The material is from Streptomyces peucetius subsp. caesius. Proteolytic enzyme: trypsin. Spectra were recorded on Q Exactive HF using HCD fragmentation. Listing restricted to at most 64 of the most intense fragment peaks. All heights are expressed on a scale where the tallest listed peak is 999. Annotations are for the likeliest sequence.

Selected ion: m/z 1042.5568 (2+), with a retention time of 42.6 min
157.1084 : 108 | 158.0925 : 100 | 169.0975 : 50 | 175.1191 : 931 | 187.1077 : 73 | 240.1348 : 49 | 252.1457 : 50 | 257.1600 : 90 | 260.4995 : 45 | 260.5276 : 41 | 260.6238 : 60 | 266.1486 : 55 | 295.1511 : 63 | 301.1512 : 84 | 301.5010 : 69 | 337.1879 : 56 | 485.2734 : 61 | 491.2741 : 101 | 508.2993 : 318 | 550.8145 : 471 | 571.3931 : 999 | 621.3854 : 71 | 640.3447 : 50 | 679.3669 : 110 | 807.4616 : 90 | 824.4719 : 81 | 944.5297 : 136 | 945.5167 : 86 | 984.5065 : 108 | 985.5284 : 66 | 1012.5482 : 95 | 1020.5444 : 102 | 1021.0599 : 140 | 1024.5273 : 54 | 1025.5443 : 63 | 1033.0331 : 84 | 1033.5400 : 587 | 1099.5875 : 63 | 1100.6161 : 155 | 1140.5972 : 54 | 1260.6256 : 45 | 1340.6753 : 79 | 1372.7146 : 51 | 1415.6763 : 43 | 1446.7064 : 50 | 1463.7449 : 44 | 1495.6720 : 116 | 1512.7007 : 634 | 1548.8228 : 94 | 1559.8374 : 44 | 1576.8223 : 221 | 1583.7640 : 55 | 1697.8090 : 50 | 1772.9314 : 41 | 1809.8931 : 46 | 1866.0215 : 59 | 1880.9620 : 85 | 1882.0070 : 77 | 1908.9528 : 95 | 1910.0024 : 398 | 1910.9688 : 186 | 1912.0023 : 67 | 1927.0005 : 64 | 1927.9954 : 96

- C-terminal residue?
  Arginine (R).

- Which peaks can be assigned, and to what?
  175.1191 y1 +R
508.2993 y4 +PVH
621.3854 y5 +I
807.4616 y6 +W
944.5297 y7 +H
1100.6161 y8 +R
679.3669 y11 2+ +AAD
1912.0023 y16
301.1512 b3 +TAQ
485.2734 b5 +LA
984.5065 b10
1140.5972 b11 +R
1463.7449 b13 +HW
1576.8223 b14 +I
1772.9314 b16 +PV
1910.0024 b17 +H
157.1084 y1-H2O
158.0925 y1-NH3
295.1511 y2-NH3
491.2741 y4-NH3
1340.6753 y11-NH3
1260.6256 b12-NH3
1446.7064 b13-NH3
1548.8228 a14
1882.0070 a17
1033.5400 precursor-H2O 2+

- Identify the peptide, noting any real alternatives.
  TAQLALEAADRHWIPVHR, 0.90